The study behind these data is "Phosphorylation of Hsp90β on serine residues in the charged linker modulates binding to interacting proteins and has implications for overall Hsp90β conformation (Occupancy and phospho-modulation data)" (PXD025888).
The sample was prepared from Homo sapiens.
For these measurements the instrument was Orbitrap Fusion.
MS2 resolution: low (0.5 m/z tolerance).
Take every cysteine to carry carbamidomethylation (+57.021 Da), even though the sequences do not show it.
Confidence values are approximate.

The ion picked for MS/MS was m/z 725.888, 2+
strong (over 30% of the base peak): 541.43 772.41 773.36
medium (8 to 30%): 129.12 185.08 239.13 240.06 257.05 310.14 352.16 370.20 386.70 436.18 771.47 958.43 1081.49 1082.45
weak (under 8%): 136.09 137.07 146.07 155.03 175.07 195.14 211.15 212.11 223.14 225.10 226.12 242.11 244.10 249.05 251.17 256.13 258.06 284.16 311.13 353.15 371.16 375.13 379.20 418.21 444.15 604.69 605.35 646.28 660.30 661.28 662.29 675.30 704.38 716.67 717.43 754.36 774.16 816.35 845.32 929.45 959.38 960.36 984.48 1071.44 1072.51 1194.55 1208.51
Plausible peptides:
1. QQLPPDPPAAPPGR(+10) [near certain]
Formula: C58[13C]6H101N15[15N]4O19; Neutral mass: 1449.761 Da; Order not shown by the fragments: P8-A10
What each peak is: 185.08: y1 | 225.10: y2-NH3 | 239.13: b2-H2O | 240.06: b2-NH3 | 242.11: y2 | 257.05: b2 | 352.16: b3-H2O | 370.20: b3 | 386.70: y8^2 | 418.21: y4-H2O | 436.18: y4 | 444.15: y9^2 | 541.43: y11^2 | 661.28: b6-H2O | 675.30: y7 | 754.36: y8-H2O | 772.41: y8 | 773.36: y8 iso1 | 984.48: y10 | 1081.49: y11 | 1082.45: y11 iso1 | 1194.55: y12